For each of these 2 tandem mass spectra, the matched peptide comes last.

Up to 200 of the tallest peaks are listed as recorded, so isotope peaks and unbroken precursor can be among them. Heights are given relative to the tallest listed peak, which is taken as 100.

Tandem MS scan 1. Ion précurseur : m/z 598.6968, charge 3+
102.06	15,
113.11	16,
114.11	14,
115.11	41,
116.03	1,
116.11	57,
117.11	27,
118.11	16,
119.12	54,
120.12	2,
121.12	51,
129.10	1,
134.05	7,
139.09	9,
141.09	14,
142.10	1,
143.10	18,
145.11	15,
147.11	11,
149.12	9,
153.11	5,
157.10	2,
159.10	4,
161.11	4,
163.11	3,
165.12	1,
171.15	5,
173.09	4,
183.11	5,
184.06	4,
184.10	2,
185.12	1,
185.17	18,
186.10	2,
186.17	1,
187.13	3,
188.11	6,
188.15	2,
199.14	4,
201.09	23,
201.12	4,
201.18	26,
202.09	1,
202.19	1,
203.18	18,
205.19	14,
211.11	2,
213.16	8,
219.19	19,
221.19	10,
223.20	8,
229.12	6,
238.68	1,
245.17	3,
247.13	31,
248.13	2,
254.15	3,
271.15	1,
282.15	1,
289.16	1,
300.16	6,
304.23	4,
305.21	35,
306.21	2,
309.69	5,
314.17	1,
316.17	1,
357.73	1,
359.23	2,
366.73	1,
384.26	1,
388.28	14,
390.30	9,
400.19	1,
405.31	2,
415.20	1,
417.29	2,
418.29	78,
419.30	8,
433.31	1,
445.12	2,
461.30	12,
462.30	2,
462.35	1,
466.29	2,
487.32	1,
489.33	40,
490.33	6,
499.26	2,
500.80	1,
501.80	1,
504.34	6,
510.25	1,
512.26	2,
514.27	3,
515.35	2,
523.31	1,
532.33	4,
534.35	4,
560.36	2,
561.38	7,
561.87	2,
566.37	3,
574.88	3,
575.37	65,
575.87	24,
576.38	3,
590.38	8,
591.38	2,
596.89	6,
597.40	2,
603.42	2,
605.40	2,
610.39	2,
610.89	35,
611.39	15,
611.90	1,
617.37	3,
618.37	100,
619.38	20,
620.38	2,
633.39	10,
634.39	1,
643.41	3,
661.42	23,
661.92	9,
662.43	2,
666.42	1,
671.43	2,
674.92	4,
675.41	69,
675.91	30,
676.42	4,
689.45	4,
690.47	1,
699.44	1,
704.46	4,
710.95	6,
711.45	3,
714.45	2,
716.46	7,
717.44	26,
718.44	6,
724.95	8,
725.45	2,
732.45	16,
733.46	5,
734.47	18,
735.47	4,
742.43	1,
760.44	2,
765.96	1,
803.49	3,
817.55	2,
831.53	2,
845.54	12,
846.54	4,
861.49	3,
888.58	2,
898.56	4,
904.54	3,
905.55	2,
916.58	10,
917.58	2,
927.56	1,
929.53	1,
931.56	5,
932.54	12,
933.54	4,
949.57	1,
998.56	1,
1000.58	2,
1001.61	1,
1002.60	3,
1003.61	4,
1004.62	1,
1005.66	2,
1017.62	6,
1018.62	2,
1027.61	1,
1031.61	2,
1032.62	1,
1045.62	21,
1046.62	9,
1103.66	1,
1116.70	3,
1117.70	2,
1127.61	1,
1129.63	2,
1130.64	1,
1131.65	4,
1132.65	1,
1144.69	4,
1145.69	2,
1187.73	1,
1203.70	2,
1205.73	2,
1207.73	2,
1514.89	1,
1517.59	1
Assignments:
m/z 534.35: b3
m/z 861.49: b7
m/z 932.54: b8
m/z 1003.61: b9
m/z 157.10: y1-H2O
m/z 590.38: y2-NH3
m/z 845.54: y5-NH3
m/z 916.58: y6-NH3
m/z 846.54: y5-NH3 M+1
m/z 917.58: y6-NH3 M+1
m/z 1004.62: b9 M+1
Best match: (itraq8)-TAGGAAQAAAIK(itraq8)R
Assignment confidence: 0.90
Formula: C63[13C]14H136N24[15N]2O22; Share of listed intensity explained: 4%; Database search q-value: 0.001; Precursor neutral mass: 1793.069 Da

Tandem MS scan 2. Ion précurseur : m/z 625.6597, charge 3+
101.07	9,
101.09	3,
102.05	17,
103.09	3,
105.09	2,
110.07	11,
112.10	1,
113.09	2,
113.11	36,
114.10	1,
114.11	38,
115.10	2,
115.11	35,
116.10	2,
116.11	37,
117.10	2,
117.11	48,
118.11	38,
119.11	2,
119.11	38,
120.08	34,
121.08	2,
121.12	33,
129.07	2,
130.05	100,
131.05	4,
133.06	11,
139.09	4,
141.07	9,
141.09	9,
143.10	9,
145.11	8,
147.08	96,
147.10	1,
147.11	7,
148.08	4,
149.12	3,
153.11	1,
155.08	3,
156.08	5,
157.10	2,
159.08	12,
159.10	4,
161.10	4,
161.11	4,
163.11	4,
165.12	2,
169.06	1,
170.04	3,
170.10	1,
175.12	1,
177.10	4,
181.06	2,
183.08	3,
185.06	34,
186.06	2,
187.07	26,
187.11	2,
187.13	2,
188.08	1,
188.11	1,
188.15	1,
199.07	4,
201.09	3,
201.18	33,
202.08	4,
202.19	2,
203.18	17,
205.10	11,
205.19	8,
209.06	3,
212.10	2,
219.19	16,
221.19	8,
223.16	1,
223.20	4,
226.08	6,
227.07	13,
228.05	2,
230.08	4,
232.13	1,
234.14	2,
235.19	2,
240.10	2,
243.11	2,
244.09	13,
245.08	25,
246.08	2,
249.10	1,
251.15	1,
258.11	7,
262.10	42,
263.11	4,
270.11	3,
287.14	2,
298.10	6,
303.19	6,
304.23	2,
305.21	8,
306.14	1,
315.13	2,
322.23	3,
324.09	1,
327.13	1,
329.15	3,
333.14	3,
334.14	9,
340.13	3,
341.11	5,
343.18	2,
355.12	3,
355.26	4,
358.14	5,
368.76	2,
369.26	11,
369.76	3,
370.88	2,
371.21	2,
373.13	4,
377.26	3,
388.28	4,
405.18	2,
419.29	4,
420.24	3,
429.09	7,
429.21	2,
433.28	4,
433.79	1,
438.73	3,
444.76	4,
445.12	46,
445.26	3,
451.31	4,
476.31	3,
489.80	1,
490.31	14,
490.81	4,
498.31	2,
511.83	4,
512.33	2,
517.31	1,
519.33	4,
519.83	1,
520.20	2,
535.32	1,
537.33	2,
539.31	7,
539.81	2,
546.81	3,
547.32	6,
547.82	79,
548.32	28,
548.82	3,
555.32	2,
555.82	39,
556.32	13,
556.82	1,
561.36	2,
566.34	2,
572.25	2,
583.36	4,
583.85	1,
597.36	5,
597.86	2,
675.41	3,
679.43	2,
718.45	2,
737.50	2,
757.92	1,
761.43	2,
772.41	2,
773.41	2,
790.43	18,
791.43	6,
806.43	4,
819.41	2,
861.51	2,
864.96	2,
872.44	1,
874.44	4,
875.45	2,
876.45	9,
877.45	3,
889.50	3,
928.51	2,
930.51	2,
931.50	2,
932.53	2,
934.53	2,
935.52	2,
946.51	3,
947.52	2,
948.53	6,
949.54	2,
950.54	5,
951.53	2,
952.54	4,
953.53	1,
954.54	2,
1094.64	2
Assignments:
m/z 952.54: b6
m/z 1094.64: b8
m/z 547.82: b8²⁺
m/z 953.53: b6 M+1
Best match: (itraq8)-TFRADGAATYVENR
Assignment confidence: 0.90
Formula: C74[13C]7H127N24[15N]O26; Share of listed intensity explained: 5%; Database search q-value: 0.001; Precursor neutral mass: 1873.957 Da

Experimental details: Sample: Rattus rattus. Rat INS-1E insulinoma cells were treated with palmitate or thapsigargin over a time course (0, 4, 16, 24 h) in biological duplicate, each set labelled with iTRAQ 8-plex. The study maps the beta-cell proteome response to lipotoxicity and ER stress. Peptides were produced with trypsin as the protease. Acquisition details: instrument LTQ Orbitrap Velos, fragmentation HCD. Fragments were measured at unit resolution, so match them within 0.5 m/z.